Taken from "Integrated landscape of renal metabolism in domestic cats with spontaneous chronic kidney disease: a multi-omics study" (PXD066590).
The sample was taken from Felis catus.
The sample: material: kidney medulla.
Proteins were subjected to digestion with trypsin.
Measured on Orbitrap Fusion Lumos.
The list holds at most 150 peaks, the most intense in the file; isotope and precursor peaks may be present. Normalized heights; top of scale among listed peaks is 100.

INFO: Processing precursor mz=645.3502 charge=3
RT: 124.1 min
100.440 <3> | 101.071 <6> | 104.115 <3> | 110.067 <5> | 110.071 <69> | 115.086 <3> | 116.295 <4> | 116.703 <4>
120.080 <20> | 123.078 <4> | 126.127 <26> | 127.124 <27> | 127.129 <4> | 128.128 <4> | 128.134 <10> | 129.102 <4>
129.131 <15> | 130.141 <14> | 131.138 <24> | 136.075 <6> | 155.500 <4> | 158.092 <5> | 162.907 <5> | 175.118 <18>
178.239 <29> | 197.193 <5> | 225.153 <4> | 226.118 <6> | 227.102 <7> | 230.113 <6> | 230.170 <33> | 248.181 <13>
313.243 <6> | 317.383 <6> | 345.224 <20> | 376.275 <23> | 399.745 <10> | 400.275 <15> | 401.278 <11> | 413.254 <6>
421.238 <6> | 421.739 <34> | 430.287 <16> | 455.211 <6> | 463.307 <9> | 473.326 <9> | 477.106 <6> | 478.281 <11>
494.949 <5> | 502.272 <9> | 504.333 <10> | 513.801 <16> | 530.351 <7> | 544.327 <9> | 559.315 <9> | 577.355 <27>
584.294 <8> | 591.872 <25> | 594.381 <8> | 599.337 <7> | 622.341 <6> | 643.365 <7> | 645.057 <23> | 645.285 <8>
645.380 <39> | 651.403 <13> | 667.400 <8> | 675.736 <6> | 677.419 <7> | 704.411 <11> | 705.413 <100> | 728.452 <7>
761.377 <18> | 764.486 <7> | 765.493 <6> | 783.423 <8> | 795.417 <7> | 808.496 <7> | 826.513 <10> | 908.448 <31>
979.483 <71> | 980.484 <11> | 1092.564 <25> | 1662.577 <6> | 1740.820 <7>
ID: (tmt)-SIFQHLAFSDVDVAR
Match probability: 99%
Modified residues: a TMT 6/10/11-plex tag on the N-terminus
Calculated monoisotopic mass: 1933.0261 Da
Mass error: +1.4 ppm
Matched intensity: 59%
Bond coverage: 10 of 14
Precursor neutral mass: 1933.029 Da
Fragment matches:
- immonium Q, 101.071
- immonium H, 110.071
- immonium F, 120.080
- tag reporter, 126.127
- tag reporter, 127.124
- tag reporter, 127.129
- tag reporter, 128.128
- tag reporter, 128.134
- tag reporter, 129.131
- tag reporter, 130.141
- tag reporter, 131.138
- y1-NH3, 158.092
- y1, 175.118
- intact tag, 230.170
- y3, 345.224
- b5²⁺, 421.739
- b2, 430.287
- b6²⁺, 478.281
- b7²⁺, 513.801
- y5, 559.315
- b3, 577.355
- b9-NH3²⁺, 622.341
- a4, 677.419
- b4, 705.413
- y7, 761.377
- b12²⁺, 795.417
- y8, 908.448
- y9, 979.483
- y9 isotope, 980.484
- y10, 1092.564